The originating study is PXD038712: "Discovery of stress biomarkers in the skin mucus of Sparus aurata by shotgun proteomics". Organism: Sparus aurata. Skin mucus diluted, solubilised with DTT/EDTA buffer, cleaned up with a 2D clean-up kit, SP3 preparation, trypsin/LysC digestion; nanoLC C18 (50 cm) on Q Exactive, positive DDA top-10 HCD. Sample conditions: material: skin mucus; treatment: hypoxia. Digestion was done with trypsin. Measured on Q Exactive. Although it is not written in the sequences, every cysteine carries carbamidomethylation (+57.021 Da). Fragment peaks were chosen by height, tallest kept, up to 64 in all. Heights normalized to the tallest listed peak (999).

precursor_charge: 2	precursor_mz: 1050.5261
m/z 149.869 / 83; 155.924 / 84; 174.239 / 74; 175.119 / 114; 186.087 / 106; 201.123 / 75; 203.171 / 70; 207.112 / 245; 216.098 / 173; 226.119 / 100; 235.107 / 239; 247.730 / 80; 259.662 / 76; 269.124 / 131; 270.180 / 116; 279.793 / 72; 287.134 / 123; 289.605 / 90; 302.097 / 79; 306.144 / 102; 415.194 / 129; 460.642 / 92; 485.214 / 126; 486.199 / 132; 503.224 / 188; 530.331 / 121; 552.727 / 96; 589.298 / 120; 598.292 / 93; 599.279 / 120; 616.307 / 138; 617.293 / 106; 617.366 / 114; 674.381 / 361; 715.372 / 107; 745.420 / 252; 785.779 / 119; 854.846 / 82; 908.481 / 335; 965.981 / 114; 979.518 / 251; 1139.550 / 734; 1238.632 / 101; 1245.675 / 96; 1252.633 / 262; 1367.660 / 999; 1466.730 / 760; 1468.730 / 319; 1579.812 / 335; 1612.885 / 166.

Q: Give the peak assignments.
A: 530.331 is y5 | 617.366 is y6 | 674.381 is y7 | 745.420 is y8 | 908.481 is y9 | 979.518 is y10 | 1139.550 is y11 | 1252.633 is y12 | 1367.660 is y13 | 1466.730 is y14 | 1579.812 is y15 | 235.107 is b2 | 306.144 is b3 | 503.224 is b5-H2O | 616.307 is b6-H2O | 617.293 is b6-NH3 | 715.372 is b7-H2O | 207.112 is a2 | 186.087 is internal AN | 216.098 is internal NT | 269.124 is internal ANT-H2O | 287.134 is internal ANT

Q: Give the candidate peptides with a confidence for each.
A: SFANTLVDICAYAGSGNVLK (very high, 99%)

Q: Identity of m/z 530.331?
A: The annotation at m/z 530.331 is y5, which stands for the last 5 residues (GNVLK), charge 1+.

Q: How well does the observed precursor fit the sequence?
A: m/z calculated: 1050.5251. Resulting error: +0.9 ppm.

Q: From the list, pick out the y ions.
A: y5, y6, y7, y8, y9, y10, y11, y12, y13, y14 and y15.